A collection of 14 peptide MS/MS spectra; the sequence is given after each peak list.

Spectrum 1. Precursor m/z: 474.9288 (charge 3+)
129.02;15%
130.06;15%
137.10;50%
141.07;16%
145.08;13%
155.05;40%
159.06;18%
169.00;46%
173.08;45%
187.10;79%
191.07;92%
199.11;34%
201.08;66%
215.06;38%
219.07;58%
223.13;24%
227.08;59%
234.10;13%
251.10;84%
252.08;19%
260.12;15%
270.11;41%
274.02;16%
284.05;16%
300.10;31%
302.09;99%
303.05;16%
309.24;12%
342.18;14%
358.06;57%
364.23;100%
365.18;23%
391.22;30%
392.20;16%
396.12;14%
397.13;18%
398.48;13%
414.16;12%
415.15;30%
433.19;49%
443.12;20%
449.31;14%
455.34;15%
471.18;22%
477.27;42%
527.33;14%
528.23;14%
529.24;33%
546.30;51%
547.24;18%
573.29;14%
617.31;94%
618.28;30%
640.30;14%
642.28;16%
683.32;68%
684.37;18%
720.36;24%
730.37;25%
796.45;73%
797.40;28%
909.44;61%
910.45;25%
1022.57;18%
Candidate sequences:
1. VDGEIILHLYDK[+8.0142]: near certain
Protein's organism: Homo sapiens
Measured neutral mass: 1421.765 Da
Order not fixed by the main ion series: V1-D2, G3-E4
Peak annotations:
mz,ion
187.10,a2+
796.45,y6+
683.32,y5+
909.44,y7+
546.30,y4+
137.10,y1-H2O+
433.19,y3+
270.11,y2+
155.05,y1+
215.06,b2+
797.40,y6+ iso1
910.45,y7+ iso1
684.37,y5+ iso1
1022.57,y8+
547.24,y4+ iso1
455.34,y7++
528.23,y4-H2O+

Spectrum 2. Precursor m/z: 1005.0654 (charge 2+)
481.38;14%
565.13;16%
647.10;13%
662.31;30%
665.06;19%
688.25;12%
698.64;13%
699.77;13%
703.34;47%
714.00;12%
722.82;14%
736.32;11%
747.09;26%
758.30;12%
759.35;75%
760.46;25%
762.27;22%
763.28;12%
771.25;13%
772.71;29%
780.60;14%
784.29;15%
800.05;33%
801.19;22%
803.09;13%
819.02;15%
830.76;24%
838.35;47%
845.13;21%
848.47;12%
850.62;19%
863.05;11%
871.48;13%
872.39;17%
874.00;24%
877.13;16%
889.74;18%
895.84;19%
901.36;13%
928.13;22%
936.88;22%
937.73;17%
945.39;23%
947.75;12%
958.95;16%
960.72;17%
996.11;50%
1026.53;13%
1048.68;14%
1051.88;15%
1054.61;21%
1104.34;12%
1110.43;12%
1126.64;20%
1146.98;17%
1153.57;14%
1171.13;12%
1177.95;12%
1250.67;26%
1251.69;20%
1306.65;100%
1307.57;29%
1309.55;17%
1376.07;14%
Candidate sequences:
1. K[+8.0142]EVDSK[+8.0142]PVSQK[+8.0142]PPPPSEK[+8.0142]: near certain
Protein's organism: Homo sapiens
Measured neutral mass: 2008.116 Da
Order not fixed by the main ion series: K1-E2, V3-K6, P7-V8, S9-K11, P14-K18
Peak annotations:
mz,ion
1306.65,y12+
759.35,y7+
996.11,parent-H2O++
703.34,b6+
662.31,y6+
1307.57,y12+ iso1
1250.67,b11+
760.46,y7+ iso1
928.13,b17++ or y17-H2O++
1251.69,b11+ iso1
872.39,y16++
565.13,y5+
871.48,a8+
1110.43,y10+

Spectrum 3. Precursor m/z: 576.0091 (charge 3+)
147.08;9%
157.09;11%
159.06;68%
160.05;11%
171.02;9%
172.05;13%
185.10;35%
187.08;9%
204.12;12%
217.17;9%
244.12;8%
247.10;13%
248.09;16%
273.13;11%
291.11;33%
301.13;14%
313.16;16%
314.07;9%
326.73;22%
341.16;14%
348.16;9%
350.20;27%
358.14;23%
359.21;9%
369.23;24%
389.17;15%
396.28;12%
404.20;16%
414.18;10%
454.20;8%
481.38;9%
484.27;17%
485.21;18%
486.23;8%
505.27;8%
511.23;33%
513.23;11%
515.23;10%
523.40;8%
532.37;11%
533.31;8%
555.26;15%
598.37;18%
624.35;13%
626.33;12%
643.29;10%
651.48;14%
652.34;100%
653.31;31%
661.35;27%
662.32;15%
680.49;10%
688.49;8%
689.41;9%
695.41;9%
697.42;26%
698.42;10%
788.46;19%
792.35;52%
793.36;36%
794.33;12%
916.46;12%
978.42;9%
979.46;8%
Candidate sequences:
1. VLHYLAIQK[+8.0142]PADLAR[+10.0083]: near certain
Protein's organism: Homo sapiens
Measured neutral mass: 1725.005 Da
Order not fixed by the main ion series: V1-L2, L13-A14
Peak annotations:
mz,ion
652.34,y6+
185.10,y1+
653.31,y6+ iso1
350.20,b3+
697.42,b6+
369.23,y3+
326.73,y6++
788.46,y7+
598.37,a5+ or y11-H2O++
484.27,y4+
555.26,y5+
626.33,b5+
916.46,y8+
513.23,b4+
698.42,b6+ iso1
505.27,y13+++

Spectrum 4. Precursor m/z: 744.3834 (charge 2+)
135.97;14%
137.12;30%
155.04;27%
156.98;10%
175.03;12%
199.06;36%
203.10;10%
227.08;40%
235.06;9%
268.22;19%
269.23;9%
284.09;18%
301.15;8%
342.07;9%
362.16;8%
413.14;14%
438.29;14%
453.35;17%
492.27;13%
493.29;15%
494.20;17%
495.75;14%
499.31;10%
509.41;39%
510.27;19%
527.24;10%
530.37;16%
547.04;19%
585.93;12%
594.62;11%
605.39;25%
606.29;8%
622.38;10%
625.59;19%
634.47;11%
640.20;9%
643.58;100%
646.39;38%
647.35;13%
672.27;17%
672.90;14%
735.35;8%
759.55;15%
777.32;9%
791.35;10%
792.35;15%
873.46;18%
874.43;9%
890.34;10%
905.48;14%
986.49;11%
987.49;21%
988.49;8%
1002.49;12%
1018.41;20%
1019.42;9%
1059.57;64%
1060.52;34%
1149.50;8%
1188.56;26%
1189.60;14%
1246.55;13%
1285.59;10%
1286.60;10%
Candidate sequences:
1. SDPEGENIHAGLLK[+8.0142]: near certain
Protein's organism: Homo sapiens
Measured neutral mass: 1486.752 Da
Order not fixed by the main ion series: S1-D2, G11-L12
Peak annotations:
mz,ion
643.58,y12++
1059.57,y10+
509.41,y5+
646.39,y6+
1060.52,y10+ iso1
137.12,y1-H2O+
155.04,y1+
1188.56,y11+
268.22,y2+
873.46,y8+
530.37,y10++
759.55,y7+
438.29,y4+
1189.60,y11+ iso1
647.35,y6+ iso1
492.27,y5-NH3+
175.03,a2+
1002.49,y9+
203.10,b2+
1285.59,y12+
874.43,y8+ iso1
735.35,parent-H2O++

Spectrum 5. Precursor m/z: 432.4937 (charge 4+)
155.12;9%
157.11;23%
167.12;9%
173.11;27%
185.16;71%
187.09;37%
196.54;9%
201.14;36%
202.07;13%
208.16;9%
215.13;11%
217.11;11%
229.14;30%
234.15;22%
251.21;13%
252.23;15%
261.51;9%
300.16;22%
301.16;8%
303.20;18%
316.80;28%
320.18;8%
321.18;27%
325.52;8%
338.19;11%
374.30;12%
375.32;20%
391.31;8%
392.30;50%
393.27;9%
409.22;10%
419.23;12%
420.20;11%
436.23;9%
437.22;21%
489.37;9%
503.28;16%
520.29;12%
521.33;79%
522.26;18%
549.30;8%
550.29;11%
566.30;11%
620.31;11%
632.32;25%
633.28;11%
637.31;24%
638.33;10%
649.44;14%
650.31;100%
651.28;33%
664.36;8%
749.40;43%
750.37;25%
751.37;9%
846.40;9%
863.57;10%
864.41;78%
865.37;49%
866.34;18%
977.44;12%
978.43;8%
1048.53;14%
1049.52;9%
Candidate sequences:
1. LSNK[+8.0142]VEAIDVEEAK[+8.0142]R[+10.0083]: near certain
Protein's organism: Homo sapiens
Measured neutral mass: 1725.946 Da
Order not fixed by the main ion series: L1-S2, N3-V5
Peak annotations:
mz,ion
650.31,y5+
521.33,y4+
864.41,y7+
185.16,y1+
392.30,y3+
865.37,y7+ iso1
749.40,y6+
201.14,b2+
651.28,y5+ iso1
321.18,y2+
173.11,a2+
632.32,y5-H2O+
375.32,y6++ or y3-NH3+
522.26,y4+ iso1
303.20,y2-H2O+
503.28,y4-H2O+
1048.53,y9+
977.44,y8+
550.29,b5+
863.57,b8+
167.12,y1-H2O+
489.37,y8++
1049.52,y9+ iso1
393.27,y3+ iso1

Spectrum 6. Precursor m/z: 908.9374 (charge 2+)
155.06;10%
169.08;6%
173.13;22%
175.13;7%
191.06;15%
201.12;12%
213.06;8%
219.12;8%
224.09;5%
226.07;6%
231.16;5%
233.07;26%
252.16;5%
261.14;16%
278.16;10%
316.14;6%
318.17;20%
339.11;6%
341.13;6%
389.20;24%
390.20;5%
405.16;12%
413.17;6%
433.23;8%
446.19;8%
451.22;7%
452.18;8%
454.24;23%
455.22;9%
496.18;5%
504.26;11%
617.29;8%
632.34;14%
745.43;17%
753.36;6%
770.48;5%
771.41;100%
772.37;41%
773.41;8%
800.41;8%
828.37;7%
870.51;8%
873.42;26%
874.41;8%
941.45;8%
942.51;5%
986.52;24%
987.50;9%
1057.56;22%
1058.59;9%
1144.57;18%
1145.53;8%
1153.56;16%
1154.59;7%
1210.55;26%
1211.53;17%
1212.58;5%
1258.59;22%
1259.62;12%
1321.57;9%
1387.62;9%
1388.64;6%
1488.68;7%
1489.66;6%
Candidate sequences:
1. M[+15.9949]APYQGPDAVPGALDYK[+8.0142]: near certain
Protein's organism: Homo sapiens
Measured neutral mass: 1815.860 Da
Order not fixed by the main ion series: M1-A2, Y4-Q5, P7-D8, P11-G12, A13-L14
Peak annotations:
mz,ion
771.41,y7+
772.37,y7+ iso1
1210.55,y12+
318.17,y2+
1211.53,y12+ iso1
1153.56,y11+
191.06,a2+
201.12,b2-H2O+
155.06,y1+
1321.57,y13-NH3+
219.12,b2+
617.29,y5+
870.51,y8+
433.23,y3+
941.45,y9+
1154.59,y11+ iso1
451.22,a4+
753.36,y7-H2O+
316.14,b3+
942.51,y9+ iso1

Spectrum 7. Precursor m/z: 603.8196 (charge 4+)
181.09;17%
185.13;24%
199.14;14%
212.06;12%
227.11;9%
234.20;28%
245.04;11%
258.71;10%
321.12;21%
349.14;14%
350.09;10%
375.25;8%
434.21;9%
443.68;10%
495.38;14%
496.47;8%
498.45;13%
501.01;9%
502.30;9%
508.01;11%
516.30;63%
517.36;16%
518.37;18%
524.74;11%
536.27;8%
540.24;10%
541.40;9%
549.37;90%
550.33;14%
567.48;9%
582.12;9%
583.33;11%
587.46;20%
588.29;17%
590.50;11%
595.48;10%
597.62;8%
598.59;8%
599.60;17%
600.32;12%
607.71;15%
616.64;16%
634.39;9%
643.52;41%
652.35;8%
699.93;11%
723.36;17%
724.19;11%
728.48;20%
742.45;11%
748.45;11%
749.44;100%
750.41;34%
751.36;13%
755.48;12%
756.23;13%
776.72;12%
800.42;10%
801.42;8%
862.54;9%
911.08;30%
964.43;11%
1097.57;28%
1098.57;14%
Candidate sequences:
1. M[+15.9949]PGGPK[+8.0142]PGGGPGLSTPGGHPK[+8.0142]PPHR[+10.0083]: near certain
Protein's organism: Homo sapiens
Measured neutral mass: 2411.249 Da
Order not fixed by the main ion series: M1-P2, G3-K6, G8-G12, S14-T15, G17-H19, P22-H24
Peak annotations:
mz,ion
749.44,y6+
549.37,y10++
516.30,y4+
643.52,y12++
750.41,y6+ iso1
911.08,y19++
1097.57,y10+
185.13,y1+
728.48,y14++ or b8-H2O+
517.36,y4+ iso1
607.71,b14++ or y19+++
1098.57,y10+ iso1
508.01,b12++
245.04,b2+
699.93,y13++
227.11,b2-H2O+
501.01,y9++
862.54,y18++
634.39,y5-H2O+ or y12-H2O++
652.35,y5+

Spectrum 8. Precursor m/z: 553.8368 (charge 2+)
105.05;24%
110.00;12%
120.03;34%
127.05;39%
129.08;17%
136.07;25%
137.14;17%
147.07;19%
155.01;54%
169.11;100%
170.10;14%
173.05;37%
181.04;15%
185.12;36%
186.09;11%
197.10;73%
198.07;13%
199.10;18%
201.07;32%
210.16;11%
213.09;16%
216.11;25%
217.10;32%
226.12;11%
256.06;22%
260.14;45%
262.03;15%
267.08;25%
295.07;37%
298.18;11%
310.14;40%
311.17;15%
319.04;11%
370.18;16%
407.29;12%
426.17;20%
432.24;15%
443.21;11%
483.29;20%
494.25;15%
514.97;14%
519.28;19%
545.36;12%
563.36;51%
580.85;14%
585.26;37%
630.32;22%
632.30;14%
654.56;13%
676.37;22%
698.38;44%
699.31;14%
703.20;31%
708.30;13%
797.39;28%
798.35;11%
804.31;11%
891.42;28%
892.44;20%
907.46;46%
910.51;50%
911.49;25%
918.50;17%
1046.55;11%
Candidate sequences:
1. PVLVLSQNTK[+8.0142]: near certain
Protein's organism: Homo sapiens
Measured neutral mass: 1105.659 Da
Order not fixed by the main ion series: P1-V2, S6-Q7
Peak annotations:
mz,ion
169.11,a2+
197.10,b2+
155.01,y1+
910.51,y8+
698.38,y6+
310.14,b3+
585.26,y5+
797.39,y7+
911.49,y8+ iso1
256.06,y2+
370.18,y3+
699.31,y6+ iso1
798.35,y7+ iso1

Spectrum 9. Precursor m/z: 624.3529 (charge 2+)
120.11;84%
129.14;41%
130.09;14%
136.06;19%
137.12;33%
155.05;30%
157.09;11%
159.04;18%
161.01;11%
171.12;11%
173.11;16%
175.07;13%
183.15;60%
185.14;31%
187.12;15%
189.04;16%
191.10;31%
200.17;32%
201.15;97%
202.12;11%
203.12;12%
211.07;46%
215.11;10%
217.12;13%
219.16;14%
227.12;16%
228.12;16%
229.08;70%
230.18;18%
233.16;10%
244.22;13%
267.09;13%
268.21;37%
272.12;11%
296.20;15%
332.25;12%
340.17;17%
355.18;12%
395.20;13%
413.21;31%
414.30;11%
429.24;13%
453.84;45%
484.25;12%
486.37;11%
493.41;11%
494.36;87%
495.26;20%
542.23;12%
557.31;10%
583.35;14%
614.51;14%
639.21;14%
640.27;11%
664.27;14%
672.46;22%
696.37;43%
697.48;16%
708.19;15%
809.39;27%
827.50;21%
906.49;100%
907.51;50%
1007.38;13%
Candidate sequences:
1. EVIPISDPELK[+8.0142]: near certain
Protein's organism: Homo sapiens
Measured neutral mass: 1246.691 Da
Order not fixed by the main ion series: E1-V2, S6-D7, P8-E9
Peak annotations:
mz,ion
906.49,y8+
201.15,a2+
494.36,y4+
229.08,b2+
907.51,y8+ iso1
211.07,b2-H2O+
453.84,y8++
696.37,y6+
268.21,y2+
137.12,y1-H2O+
155.05,y1+
809.39,y7+
495.26,y4+ iso1
697.48,y6+ iso1

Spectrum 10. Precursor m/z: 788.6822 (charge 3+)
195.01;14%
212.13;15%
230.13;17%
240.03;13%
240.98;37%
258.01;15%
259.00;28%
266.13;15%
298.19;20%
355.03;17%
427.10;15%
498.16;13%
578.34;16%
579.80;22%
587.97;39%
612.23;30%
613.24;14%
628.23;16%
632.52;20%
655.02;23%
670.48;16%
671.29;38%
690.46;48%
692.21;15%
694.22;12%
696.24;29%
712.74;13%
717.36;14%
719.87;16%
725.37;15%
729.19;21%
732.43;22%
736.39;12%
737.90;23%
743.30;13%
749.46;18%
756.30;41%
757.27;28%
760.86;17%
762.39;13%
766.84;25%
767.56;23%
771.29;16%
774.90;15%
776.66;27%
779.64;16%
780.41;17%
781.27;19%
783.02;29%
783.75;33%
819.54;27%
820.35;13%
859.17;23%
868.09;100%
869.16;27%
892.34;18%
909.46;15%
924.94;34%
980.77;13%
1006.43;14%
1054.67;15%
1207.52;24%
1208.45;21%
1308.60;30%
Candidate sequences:
1. QEEENPAEETGEEK[+8.0142]QDTQEK[+8.0142]: near certain
Protein's organism: Homo sapiens
Measured neutral mass: 2363.025 Da
Order not fixed by the main ion series: Q1-E2, G11-E13, D16-K20
Peak annotations:
mz,ion
868.09,y15++
756.30,y6+
240.98,b2-NH3+
924.94,y16++
783.75,y13++
1308.60,y11+
612.23,b5-H2O+
819.54,y14++
1207.52,y10+
655.02,y11++
1208.45,y10+ iso1
781.27,b7-NH3+
892.34,y7+
230.13,a2+
628.23,y5+
258.01,b2+
266.13,y2-H2O+
613.24,b5-H2O+ iso1
498.16,b4-H2O+
240.03,b2-H2O+

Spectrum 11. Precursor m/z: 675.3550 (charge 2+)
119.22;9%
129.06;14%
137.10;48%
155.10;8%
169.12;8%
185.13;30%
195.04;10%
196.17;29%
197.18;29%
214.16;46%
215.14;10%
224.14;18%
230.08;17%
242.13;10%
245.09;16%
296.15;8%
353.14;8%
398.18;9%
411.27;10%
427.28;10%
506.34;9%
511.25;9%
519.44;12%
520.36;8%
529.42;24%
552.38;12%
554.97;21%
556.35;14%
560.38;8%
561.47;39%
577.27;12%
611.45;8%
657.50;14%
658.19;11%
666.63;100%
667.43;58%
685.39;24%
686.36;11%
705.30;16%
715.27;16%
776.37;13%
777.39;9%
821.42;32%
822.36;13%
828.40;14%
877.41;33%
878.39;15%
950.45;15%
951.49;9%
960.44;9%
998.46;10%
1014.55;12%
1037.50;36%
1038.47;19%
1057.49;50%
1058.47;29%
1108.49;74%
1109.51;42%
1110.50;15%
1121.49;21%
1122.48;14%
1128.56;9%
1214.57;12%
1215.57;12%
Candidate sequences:
1. QIASEK[+8.0142]EEIER[+10.0083]: near certain
Protein's organism: Homo sapiens
Measured neutral mass: 1348.695 Da
Order not fixed by the main ion series: I9-E10
Peak annotations:
mz,ion
666.63,parent-H2O++
1108.49,y9+
214.16,a2+
1109.51,y9+ iso1
1037.50,y8+
821.42,y6+
185.13,y1+
685.39,y5+
554.97,y9++
1038.47,y8+ iso1
224.14,b2-H2O+
950.45,y7+
556.35,y4+
776.37,b7-H2O+
822.36,y6+ iso1
519.44,y8++
686.36,y5+ iso1
242.13,b2+
427.28,y3+
411.27,y6++
511.25,b5-H2O+
951.49,y7+ iso1
611.45,y10++
296.15,b3-NH3+ or y2-H2O+

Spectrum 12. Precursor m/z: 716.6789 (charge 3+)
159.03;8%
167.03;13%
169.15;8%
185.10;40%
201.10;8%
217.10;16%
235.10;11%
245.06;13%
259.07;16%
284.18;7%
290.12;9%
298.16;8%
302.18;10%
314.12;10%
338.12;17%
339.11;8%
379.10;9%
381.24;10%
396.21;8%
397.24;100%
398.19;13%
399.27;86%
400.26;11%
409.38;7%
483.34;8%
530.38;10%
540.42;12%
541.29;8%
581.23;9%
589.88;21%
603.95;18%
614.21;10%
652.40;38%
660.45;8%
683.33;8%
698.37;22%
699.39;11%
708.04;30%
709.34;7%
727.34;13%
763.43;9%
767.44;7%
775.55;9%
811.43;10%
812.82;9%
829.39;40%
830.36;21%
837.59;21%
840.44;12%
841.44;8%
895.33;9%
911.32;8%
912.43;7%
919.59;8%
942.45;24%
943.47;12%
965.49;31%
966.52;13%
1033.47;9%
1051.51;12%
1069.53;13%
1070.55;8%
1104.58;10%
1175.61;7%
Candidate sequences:
1. SNGMHSLIATGHLMSVDPDR[+10.0083]: near certain
Protein's organism: Homo sapiens
Measured neutral mass: 2147.015 Da
Order not fixed by the main ion series: S1-G3, M4-S6, T10-G11, S15-D17, P18-D19
Peak annotations:
mz,ion
397.24,y3+
829.39,y7+
185.10,y1+
942.45,y8+
698.37,y6+
830.36,y7+ iso1
603.95,b12++
259.07,b3+
398.19,y3+ iso1
1069.53,b11+
727.34,b7+
840.44,b8+
943.47,y8+ iso1
1051.51,b11-H2O+
811.43,y15++ or y7-H2O+
614.21,b6+
660.45,b13++
1070.55,b11+ iso1
911.32,b9+
841.44,b8+ iso1
709.34,b7-H2O+

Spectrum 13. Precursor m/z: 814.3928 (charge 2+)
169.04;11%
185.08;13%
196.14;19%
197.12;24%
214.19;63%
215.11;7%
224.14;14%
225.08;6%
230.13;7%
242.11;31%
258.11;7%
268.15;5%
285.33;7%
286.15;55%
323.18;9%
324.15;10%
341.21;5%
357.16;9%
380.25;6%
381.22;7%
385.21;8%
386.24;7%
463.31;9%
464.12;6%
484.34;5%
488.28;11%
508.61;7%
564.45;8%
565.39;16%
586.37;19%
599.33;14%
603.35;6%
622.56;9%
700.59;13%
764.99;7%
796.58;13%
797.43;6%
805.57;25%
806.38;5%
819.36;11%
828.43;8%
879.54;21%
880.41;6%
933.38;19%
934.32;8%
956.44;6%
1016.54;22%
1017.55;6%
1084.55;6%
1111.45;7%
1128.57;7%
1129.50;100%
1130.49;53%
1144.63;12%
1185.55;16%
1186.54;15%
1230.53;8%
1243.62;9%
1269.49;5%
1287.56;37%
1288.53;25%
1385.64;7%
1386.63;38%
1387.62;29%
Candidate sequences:
1. QIVGTPVNSEDSDTR[+10.0083]: near certain
Protein's organism: Homo sapiens
Measured neutral mass: 1626.771 Da
Order not fixed by the main ion series: Q1-I2, P6-V7, S9-E10, S12-D13
Peak annotations:
mz,ion
1129.50,y10+
214.19,a2+
286.15,y2+
1130.49,y10+ iso1
1386.63,y13+
1287.56,y12+
242.11,b2+
1387.62,y13+ iso1
1288.53,y12+ iso1
805.57,parent-H2O++
879.54,b9-NH3+
933.38,y8+
565.39,y10++
224.14,b2-H2O+
185.08,y1+
819.36,y7+
488.28,y4+
324.15,b3-NH3+
323.18,b3-H2O+
934.32,y8+ iso1
1230.53,y11+
381.22,b4-NH3+
1111.45,y10-H2O+
603.35,y5+
880.41,b9-NH3+ iso1
380.25,b4-H2O+
268.15,y2-H2O+
1269.49,y12-H2O+
341.21,b3+

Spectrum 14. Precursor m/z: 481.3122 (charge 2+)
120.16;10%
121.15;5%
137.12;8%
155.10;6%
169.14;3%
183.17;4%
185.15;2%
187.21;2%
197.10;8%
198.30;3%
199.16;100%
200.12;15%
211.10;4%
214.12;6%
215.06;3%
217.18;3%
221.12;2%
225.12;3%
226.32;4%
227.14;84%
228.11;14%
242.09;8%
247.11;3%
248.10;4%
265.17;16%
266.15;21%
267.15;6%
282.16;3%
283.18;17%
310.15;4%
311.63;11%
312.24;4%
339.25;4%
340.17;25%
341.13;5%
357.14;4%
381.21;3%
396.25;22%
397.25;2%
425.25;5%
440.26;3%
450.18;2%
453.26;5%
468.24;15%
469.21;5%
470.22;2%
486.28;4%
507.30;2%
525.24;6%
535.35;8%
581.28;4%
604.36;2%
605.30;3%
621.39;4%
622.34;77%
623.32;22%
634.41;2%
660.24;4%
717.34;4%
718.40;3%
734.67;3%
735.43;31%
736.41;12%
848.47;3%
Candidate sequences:
1. IIIPEIQK[+8.0142]: near certain
Protein's organism: Homo sapiens
Measured neutral mass: 960.610 Da
Order not fixed by the main ion series: none
Peak annotations:
mz,ion
199.16,a2+
227.14,b2+
622.34,y5+
735.43,y6+
340.17,b3+
396.25,y3+
623.32,y5+ iso1
266.15,y2-NH3+
283.18,y2+
265.17,y2-H2O+
736.41,y6+ iso1
311.63,y5++
137.12,y1-H2O+
525.24,y4+
155.10,y1+
717.34,y6-H2O+
312.24,a3+
848.47,y7+
605.30,y5-NH3+
507.30,y4-H2O+
604.36,y5-H2O+
397.25,y3+ iso1

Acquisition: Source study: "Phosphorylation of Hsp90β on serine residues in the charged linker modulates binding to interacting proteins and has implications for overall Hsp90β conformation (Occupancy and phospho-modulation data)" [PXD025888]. Organism(s): Homo sapiens. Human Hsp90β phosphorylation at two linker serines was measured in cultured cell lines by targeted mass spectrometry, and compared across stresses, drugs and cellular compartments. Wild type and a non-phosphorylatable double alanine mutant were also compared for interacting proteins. Measured on Orbitrap Fusion. MS2 resolution: low (0.5 m/z tolerance).